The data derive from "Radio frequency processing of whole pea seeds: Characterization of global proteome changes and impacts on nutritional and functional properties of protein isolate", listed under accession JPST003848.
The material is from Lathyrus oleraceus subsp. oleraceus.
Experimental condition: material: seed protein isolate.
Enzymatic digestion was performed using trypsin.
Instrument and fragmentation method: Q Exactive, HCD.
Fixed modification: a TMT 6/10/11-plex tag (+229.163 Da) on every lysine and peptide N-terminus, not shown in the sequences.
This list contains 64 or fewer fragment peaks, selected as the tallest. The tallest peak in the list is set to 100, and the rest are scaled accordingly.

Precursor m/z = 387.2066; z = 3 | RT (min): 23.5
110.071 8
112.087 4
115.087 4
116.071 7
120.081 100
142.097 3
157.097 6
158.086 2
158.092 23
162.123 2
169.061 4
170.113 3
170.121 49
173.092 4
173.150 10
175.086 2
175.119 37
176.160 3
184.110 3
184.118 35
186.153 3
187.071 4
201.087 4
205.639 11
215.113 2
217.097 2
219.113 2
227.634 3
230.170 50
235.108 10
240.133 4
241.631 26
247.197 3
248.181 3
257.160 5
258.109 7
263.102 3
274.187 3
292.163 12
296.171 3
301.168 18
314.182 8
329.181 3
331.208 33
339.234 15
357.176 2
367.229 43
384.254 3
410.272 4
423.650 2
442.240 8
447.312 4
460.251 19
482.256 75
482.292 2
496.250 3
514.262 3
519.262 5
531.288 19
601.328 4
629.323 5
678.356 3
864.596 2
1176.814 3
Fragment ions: 175.119 = y_1 +R, 274.187 = y_2 +V, 331.208 = y_3 +G, 460.251 = y_4 +E, 531.288 = y_5 +A, 678.356 = y_6 +F, 367.229 = b_1 +H, 184.118 = b_1++, 482.256 = b_2 +D, 241.631 = b_2++, 629.323 = b_3 +F, 158.092 = y_1-NH3, 257.160 = y_2-NH3, 314.182 = y_3-NH3, 442.240 = y_4-H2O, 514.262 = y_5-NH3, 339.234 = a_1, 601.328 = a_3, 157.097 = int GV, 169.061 = int EG-H2O, 173.092 = int AE-CO, 187.071 = int EG, 201.087 = int AE, 219.113 = int FA, 235.108 = int DF-CO, 258.109 = int AEG, 263.102 = int DF, 357.176 = int AEGV, 110.071 = imm H, 112.087 = imm R-NH3, 120.081 = imm F, 230.170 = intact tag
Call: HDFAEGVR [almost certain]
Formula: C48[13C]4H79N14[15N]O15
Calculated mass: 1158.5985 Da
Mass error: -0.4 ppm
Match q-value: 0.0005
Measured neutral mass: 1158.598 Da